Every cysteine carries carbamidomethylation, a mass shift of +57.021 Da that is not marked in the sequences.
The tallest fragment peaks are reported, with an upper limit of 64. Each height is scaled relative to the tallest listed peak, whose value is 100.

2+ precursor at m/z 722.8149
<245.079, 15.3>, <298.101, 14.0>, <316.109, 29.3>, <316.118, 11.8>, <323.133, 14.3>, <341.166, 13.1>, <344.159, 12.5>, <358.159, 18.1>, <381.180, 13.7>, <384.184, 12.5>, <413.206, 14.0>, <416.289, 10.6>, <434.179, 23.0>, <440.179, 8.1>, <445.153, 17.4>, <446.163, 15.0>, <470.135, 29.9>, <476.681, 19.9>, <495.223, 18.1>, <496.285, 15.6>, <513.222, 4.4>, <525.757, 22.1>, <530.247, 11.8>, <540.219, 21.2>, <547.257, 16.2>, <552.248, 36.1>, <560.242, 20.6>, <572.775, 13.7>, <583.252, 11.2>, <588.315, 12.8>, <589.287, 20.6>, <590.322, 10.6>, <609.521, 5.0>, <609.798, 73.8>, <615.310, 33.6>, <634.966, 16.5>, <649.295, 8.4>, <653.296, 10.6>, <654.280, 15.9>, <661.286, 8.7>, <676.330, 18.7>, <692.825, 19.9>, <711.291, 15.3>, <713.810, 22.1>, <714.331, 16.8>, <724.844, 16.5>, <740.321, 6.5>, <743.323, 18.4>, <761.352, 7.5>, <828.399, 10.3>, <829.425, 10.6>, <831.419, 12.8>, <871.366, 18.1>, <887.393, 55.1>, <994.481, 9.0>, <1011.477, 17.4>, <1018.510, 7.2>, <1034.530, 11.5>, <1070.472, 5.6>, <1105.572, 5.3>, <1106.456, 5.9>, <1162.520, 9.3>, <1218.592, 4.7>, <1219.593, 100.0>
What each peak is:
y3 +M(+15.99)SK: 381.180
y4 +N: 495.223
y5 +G: 552.248
y6 +T: 653.296
y7 +S: 740.321
y8 +F: 887.393
b3 +EAD: 316.118
b4 +E: 445.153
y7-CH4SO: 676.330
y12-H2O²⁺: 649.295
b3-H2O: 298.101
precursor-H2O²⁺: 713.810
Interpretation: EADEIFSTGNM(+15.99)SK
Confidence in the match: confident
Explained intensity: 21%
Protein match: Probable branched-chain-amino-acid aminotransferase (BruAb2_0559, Q578F8)
Protein positions: 241-253
Observed mass: 1443.615 Da
Order not shown by the fragments: E1-D3, M11-K13

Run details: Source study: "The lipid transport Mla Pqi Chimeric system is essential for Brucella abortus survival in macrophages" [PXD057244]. Sample origin: Brucella abortus. Sample details: material: cell lysate; extract: Strep-tag affinity pull-down of MpcA (MagStrep XT beads). Enzyme used for proteolysis: trypsin. Spectrometer: timsTOF Pro.